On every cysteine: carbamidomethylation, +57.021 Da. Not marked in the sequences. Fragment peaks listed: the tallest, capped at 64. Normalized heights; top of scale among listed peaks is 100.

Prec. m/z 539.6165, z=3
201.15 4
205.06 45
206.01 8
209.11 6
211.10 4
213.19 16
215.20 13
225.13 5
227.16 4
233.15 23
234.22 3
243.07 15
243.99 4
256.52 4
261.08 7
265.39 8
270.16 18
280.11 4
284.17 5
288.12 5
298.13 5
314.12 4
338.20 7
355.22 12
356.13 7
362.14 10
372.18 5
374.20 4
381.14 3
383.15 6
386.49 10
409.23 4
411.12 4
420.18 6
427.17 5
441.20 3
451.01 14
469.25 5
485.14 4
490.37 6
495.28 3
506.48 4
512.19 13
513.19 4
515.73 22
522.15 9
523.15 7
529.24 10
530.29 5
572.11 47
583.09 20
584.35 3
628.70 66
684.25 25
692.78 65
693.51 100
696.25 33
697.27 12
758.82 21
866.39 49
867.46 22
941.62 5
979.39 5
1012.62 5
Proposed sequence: TMEIIEELEPTRR
Confidence: 99%
Mods: none
Intensity explained: 42%
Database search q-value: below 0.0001
Species: Bacillus subtilis
Precursor neutral mass: 1615.828 Da
Residues whose order the peaks leave open: L8-E9, P10-R13
Labelled peaks: 529.24 y4; 386.49 y6 2+; 451.01 y7 2+; 515.73 y8 2+; 572.11 y9 2+; 628.70 y10 2+; 692.78 y11 2+; 758.82 y12 2+; 233.15 b2; 362.14 b3; 512.19 y4-NH3; 215.20 b2-H2O; 205.06 a2; 513.19 y4-NH3 isotope; 530.29 y4 isotope

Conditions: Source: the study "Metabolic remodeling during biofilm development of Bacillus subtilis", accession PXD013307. The biological source of the sample is Bacillus subtilis subsp. subtilis NCIB 3610 = ATCC 6051 = DSM 10. The sample: strain: NCIB 3610; material: pellicle biofilm cells; time: 28 h. Enzymatic digestion was performed using trypsin. Fragmentation by HCD. Fragment tolerance: 0.5 m/z.